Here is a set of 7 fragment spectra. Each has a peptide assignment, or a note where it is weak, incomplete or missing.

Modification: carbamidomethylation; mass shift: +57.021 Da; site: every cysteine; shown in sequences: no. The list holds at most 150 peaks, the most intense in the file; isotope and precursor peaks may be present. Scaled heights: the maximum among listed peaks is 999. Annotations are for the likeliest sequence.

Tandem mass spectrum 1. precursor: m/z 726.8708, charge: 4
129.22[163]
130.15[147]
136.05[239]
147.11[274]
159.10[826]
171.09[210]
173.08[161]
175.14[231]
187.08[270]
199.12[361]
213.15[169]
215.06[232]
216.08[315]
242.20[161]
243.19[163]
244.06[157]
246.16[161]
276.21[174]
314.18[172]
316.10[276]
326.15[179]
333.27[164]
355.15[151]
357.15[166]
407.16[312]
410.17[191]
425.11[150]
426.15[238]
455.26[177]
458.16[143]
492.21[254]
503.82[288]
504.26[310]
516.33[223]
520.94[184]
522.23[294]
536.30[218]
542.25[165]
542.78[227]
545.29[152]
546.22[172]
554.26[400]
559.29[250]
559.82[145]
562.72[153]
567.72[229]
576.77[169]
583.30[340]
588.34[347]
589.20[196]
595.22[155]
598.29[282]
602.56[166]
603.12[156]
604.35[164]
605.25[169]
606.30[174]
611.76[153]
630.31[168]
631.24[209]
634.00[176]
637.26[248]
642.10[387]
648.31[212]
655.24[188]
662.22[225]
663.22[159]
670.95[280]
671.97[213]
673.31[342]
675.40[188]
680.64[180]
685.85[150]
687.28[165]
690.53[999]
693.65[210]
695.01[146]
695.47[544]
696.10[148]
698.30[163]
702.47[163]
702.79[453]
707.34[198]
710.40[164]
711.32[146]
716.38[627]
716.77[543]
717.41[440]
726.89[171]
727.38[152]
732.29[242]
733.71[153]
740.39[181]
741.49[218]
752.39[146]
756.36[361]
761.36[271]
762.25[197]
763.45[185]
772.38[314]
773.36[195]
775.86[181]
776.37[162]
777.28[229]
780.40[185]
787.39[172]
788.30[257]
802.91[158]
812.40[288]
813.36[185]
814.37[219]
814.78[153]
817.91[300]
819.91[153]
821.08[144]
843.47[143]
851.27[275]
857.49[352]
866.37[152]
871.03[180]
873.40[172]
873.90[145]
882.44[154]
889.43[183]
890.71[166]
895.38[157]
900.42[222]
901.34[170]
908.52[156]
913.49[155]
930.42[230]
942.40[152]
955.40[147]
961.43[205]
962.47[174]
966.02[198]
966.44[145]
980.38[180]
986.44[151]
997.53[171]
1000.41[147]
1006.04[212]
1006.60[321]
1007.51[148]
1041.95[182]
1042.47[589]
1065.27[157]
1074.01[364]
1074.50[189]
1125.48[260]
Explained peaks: 175.14 -> y1, 545.29 -> y5, 673.31 -> y6, 772.38 -> y7, 1006.60 -> y9, 871.03 -> y15(2+), 1074.01 -> y19(2+), 716.38 -> y19(3+), 187.08 -> b2, 316.10 -> b3, 159.10 -> a2, 773.36 -> y7 M+1, 1007.51 -> y9 M+1
Call: SVELETVPGDHITM(ox)MLEPHVQVLASR [75%]; or SVELETVPGDHITMM(ox)LEPHVQVLASR [15%]
Observed mass: 2903.454 Da

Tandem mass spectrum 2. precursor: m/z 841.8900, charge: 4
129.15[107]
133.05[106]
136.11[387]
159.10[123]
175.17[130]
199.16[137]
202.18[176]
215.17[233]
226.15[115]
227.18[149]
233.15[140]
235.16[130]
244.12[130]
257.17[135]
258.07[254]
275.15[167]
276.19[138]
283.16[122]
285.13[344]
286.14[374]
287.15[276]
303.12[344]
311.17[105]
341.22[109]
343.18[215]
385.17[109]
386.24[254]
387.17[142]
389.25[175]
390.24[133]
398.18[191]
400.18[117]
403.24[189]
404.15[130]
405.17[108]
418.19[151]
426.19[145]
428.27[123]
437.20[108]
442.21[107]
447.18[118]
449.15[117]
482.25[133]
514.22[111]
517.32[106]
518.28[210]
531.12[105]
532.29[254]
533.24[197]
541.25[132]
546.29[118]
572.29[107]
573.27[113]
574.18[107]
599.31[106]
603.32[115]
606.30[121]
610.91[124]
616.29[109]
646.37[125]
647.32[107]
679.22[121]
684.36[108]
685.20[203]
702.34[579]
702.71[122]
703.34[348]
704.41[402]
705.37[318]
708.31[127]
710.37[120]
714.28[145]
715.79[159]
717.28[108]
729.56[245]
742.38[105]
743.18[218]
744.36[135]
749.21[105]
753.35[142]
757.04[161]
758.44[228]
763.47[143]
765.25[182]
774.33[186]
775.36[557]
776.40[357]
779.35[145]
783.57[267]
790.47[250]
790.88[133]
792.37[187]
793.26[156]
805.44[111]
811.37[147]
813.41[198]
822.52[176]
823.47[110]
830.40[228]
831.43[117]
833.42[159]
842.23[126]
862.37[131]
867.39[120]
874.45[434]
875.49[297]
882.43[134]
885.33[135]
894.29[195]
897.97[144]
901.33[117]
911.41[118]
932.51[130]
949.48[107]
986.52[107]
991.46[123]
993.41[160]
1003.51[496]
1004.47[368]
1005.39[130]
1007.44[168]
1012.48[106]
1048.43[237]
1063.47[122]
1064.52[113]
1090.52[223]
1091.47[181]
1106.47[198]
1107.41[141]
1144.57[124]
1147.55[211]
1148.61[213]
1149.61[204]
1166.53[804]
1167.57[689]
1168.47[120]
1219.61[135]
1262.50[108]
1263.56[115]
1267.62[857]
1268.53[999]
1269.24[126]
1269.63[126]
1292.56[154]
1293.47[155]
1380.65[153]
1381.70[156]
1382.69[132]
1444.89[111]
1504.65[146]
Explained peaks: 275.15 -> y2, 403.24 -> y3, 532.29 -> y4, 702.34 -> y6, 830.40 -> y7, 993.41 -> y8, 1090.52 -> y9, 1147.55 -> y10, 1262.50 -> y11, 874.45 -> y21(3+), 286.14 -> b3, 1063.47 -> b9, 1292.56 -> b11, 1504.65 -> b13, 1268.53 -> b21(2+), 482.25 -> b5-H2O, 136.11 -> Y immonium, 831.43 -> y7 M+1, 1091.47 -> y9 M+1, 1293.47 -> b11 M+1
Call: GDILTDEYRNDLVYFCQDGPYQGLEQQK [99%]
Molecular formula: C147H218N38O51S; Precursor mass error: -1.3 ppm; Observed mass: 3363.531 Da

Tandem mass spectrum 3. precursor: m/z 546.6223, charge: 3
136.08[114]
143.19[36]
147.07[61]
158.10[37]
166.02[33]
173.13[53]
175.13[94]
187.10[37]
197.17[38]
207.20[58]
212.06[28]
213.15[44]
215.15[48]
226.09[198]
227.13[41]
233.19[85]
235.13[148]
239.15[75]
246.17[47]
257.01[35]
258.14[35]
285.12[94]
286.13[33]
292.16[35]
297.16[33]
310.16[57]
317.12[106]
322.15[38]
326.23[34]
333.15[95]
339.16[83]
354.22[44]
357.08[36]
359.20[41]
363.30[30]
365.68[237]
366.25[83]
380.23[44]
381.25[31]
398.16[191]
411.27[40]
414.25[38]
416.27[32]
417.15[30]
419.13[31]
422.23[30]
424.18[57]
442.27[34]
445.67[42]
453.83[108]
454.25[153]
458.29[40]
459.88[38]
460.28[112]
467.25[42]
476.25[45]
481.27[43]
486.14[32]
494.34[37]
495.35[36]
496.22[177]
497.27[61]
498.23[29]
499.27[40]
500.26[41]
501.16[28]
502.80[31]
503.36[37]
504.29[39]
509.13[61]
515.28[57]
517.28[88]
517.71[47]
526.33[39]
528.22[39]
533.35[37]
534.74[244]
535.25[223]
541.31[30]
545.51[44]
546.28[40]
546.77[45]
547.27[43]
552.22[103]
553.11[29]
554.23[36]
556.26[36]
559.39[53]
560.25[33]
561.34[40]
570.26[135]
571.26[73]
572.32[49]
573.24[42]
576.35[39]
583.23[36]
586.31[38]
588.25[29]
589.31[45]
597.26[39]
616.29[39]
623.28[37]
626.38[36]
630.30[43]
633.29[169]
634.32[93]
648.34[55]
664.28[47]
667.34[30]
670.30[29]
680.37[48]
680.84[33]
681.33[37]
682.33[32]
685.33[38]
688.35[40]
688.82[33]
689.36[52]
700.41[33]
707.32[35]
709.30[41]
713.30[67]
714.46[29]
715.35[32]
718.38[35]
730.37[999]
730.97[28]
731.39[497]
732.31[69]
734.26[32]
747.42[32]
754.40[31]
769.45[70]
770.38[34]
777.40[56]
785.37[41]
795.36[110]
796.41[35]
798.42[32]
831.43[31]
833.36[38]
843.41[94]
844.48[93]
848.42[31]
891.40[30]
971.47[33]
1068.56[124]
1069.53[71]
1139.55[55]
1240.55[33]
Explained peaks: 175.13 -> y1, 333.15 -> y3, 496.22 -> y4, 633.29 -> y5, 317.12 -> y5(2+), 730.37 -> y6, 365.68 -> y6(2+), 843.41 -> y7, 971.47 -> y8, 1068.56 -> y9, 534.74 -> y9(2+), 1139.55 -> y10, 1240.55 -> y11, 499.27 -> b4, 667.34 -> b6, 795.36 -> b7, 258.14 -> y2-H2O, 481.27 -> b4-H2O, 552.22 -> b5-H2O, 233.19 -> a2, 398.16 -> b3 or b7(2+), 570.26 -> b5 or y10(2+), 136.08 -> Y immonium, 497.27 -> y4 M+1, 553.11 -> b5-H2O M+1, 634.32 -> y5 M+1, 796.41 -> b7 M+1, 1069.53 -> y9 M+1
Call: IFHTAPQIPHYGTR [99%]
Molecular formula: C76H112N22O19; Precursor mass error: -1.4 ppm; Observed mass: 1636.845 Da

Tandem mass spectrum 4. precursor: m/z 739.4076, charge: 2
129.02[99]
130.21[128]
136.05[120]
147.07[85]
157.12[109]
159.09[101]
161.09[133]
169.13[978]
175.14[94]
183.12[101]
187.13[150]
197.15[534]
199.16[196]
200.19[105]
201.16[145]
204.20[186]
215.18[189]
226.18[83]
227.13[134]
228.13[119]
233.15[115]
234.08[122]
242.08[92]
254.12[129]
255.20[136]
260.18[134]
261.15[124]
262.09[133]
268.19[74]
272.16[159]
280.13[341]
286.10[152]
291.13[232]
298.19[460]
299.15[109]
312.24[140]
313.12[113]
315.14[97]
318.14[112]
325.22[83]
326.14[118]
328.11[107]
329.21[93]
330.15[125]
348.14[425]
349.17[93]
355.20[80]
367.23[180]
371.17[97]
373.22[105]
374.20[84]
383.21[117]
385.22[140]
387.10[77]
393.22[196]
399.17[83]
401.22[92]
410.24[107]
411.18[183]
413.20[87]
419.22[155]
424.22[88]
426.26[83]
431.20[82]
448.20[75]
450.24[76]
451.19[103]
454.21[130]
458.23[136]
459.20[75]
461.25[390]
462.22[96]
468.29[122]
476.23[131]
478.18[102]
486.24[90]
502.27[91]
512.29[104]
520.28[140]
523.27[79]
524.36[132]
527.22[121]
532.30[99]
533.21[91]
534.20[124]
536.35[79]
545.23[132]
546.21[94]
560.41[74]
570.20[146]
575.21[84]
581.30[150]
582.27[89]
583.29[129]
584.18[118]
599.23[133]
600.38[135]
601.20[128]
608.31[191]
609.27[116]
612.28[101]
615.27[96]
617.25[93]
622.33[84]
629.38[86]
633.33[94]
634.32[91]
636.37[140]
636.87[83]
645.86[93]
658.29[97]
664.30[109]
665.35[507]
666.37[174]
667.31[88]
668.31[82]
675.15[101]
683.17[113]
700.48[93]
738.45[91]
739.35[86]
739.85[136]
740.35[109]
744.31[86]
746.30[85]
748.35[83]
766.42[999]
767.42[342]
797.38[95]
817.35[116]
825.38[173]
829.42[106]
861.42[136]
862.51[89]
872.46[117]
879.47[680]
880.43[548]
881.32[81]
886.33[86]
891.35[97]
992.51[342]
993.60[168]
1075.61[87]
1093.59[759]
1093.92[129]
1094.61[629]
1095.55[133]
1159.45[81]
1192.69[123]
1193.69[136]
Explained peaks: 147.07 -> y1, 204.20 -> y2, 291.13 -> y3, 348.14 -> y4, 461.25 -> y5, 608.31 -> y6, 665.35 -> y7, 766.42 -> y8, 879.47 -> y9, 992.51 -> y10, 1093.59 -> y11, 1192.69 -> y12, 286.10 -> b3, 385.22 -> b4, 486.24 -> b5, 599.23 -> b6, 187.13 -> y2-NH3, 330.15 -> y4-H2O, 1075.61 -> y11-H2O, 268.19 -> b3-H2O, 367.23 -> b4-H2O, 468.29 -> b5-H2O, 581.30 -> b6-H2O, 161.09 -> a2, 458.23 -> a5, 462.22 -> y5 M+1, 666.37 -> y7 M+1, 767.42 -> y8 M+1, 993.60 -> y10 M+1
Call: GMPVTIITGFLGSGK [99%]
Molecular formula: C67H112N16O19S; Precursor mass error: -0.3 ppm; Observed mass: 1476.801 Da

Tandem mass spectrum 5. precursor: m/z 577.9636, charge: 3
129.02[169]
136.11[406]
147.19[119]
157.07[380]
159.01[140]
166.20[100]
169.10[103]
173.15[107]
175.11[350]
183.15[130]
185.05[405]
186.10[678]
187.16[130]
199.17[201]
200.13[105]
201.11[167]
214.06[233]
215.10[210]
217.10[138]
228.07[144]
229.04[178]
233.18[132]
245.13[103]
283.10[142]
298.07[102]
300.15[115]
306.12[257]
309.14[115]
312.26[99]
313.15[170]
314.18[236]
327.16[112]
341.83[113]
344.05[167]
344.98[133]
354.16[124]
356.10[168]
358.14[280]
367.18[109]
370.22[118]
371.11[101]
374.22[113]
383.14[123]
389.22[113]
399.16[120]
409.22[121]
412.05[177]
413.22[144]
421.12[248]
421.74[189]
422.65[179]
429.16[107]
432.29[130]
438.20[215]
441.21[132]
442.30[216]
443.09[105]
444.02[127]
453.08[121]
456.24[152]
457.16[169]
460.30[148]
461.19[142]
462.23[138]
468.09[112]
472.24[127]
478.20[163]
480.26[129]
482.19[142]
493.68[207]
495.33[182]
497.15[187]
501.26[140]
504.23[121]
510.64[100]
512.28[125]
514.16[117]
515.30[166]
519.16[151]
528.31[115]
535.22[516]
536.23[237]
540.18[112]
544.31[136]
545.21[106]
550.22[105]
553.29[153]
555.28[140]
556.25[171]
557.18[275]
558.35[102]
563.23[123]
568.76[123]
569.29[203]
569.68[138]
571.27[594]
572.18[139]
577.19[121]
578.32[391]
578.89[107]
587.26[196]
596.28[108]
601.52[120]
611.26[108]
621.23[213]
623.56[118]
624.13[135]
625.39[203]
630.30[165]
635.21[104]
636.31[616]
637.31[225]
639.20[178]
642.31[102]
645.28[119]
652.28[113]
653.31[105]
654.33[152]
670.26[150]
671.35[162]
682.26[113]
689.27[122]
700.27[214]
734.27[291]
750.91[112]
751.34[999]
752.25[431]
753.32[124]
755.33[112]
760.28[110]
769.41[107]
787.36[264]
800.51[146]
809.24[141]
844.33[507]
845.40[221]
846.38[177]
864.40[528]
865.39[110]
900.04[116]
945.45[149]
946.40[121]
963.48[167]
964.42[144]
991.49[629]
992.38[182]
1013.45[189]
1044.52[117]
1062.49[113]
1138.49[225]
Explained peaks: 175.11 -> y1, 478.20 -> y4, 535.22 -> y5, 636.31 -> y6, 751.34 -> y7, 864.40 -> y8, 963.48 -> y9, 1062.49 -> y10, 214.06 -> b2, 313.15 -> b3, 557.18 -> b5, 670.26 -> b6, 769.41 -> b7, 671.35 -> b13(2+), 157.07 -> y1-H2O, 652.28 -> b6-H2O, 186.10 -> a2, 536.23 -> y5 M+1, 558.35 -> b5 M+1, 637.31 -> y6 M+1, 752.25 -> y7 M+1, 865.39 -> y8 M+1
Call: NVVDEIVVLDTGSTDR [99%]
Molecular formula: C72H122N20O29; Precursor mass error: +0.2 ppm; Observed mass: 1730.869 Da

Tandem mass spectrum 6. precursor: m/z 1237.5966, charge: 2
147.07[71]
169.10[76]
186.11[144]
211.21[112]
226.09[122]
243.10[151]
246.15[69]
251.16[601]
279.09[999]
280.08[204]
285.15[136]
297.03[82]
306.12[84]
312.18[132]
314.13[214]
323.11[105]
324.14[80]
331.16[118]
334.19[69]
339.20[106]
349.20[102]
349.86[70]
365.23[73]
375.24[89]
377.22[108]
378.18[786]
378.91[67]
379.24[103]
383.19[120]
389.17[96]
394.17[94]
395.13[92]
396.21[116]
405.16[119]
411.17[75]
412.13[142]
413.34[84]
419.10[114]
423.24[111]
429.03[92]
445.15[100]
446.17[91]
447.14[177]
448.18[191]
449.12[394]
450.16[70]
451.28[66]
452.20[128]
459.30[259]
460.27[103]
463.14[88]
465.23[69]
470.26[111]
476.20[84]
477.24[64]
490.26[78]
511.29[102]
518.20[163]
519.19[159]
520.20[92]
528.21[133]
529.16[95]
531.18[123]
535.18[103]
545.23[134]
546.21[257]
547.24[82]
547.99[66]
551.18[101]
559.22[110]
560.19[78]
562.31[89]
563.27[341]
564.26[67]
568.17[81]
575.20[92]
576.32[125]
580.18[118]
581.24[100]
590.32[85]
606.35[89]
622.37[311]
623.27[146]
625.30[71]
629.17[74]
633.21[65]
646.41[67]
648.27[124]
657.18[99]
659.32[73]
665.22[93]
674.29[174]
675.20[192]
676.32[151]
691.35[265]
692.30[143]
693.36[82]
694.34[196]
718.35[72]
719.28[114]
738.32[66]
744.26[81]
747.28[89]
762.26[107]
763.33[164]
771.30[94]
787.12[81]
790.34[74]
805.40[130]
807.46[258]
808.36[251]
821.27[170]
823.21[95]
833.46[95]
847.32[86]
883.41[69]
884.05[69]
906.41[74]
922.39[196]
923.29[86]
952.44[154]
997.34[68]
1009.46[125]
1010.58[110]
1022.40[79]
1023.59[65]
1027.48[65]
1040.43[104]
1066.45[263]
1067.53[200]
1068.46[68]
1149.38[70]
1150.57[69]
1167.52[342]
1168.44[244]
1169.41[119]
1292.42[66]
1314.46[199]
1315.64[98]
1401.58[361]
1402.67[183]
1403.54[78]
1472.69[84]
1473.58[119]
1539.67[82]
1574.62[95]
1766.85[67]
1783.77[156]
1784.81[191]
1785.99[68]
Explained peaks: 147.07 -> y1, 246.15 -> y2, 459.30 -> y4, 622.37 -> y5, 693.36 -> y6, 807.46 -> y7, 922.39 -> y8, 1009.46 -> y9, 1066.45 -> y10, 1167.52 -> y11, 1401.58 -> y13, 1472.69 -> y14, 1783.77 -> y17, 279.09 -> b2, 378.18 -> b3, 449.12 -> b4, 563.27 -> b5, 691.35 -> b6, 790.34 -> y7-NH3, 1766.85 -> y17-NH3, 545.23 -> b5-H2O, 546.21 -> b5-NH3, 674.29 -> b6-NH3, 771.30 -> b7-NH3, 883.41 -> b8-H2O, 251.16 -> a2, 535.18 -> a5, 450.16 -> b4 M+1, 460.27 -> y4 M+1, 547.24 -> b5-NH3 M+1, 564.26 -> b5 M+1, 623.27 -> y5 M+1, 692.30 -> b6 M+1, 923.29 -> y8 M+1, 1067.53 -> y10 M+1, 1168.44 -> y11 M+1, 1402.67 -> y13 M+1, 1784.81 -> y17 M+1
Call: DYVANQPLTASFTGSDNAYNVVK [99%]
Molecular formula: C109H164N28O38; Precursor mass error: +1.0 ppm; Observed mass: 2473.179 Da

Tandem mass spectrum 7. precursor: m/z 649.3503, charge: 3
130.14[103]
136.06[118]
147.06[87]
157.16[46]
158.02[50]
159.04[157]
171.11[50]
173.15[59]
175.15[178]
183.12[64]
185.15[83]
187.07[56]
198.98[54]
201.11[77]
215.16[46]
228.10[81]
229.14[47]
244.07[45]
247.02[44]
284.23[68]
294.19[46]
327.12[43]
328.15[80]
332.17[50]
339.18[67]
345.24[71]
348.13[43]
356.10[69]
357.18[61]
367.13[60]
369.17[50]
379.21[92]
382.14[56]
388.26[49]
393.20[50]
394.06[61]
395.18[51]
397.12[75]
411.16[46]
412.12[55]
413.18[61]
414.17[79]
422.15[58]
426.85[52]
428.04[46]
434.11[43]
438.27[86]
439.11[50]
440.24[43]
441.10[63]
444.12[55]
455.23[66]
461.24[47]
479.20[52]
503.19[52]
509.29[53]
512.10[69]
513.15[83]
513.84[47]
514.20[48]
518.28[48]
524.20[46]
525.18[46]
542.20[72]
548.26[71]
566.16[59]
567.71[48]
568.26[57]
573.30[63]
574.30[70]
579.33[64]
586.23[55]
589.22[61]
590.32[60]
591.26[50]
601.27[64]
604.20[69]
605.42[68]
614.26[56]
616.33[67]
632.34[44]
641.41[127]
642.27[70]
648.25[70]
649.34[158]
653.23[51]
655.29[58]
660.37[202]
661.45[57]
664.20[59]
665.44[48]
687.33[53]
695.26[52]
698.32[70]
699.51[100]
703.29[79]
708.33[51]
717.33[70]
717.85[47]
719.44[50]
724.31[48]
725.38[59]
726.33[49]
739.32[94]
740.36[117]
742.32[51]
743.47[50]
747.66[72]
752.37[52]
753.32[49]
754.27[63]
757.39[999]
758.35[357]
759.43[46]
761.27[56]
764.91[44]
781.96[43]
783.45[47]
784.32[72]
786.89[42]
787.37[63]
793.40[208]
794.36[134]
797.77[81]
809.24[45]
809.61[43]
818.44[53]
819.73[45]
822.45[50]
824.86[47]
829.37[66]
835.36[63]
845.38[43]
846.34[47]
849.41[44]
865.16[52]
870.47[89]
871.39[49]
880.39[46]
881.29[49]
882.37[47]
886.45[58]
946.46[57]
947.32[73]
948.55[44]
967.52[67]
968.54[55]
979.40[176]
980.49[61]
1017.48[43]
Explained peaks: 175.15 -> y1, 345.24 -> y3, 573.30 -> y5, 660.37 -> y6, 757.39 -> y7, 379.21 -> y7(2+), 870.47 -> y8, 967.52 -> y9, 438.27 -> b4, 793.40 -> b7, 979.40 -> b8, 228.10 -> y2-H2O, 328.15 -> y3-NH3, 739.32 -> y7-H2O, 740.36 -> y7-NH3, 159.04 -> W immonium, 661.45 -> y6 M+1, 758.35 -> y7 M+1, 794.36 -> b7 M+1, 871.39 -> y8 M+1, 980.49 -> b8 M+1
Call: VPLQPEEWPLPSVEVAR [99%]
Molecular formula: C90H140N22O26; Precursor mass error: -0.9 ppm; Observed mass: 1945.029 Da

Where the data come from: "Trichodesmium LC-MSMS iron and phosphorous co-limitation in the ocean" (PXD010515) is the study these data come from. Sample: Trichodesmium erythraeum IMS101. Experimental condition: strain: IMS101. The digest was prepared with trypsin. Spectra were acquired on Orbitrap Fusion. The fragment scans are low resolution (about ±0.5 m/z).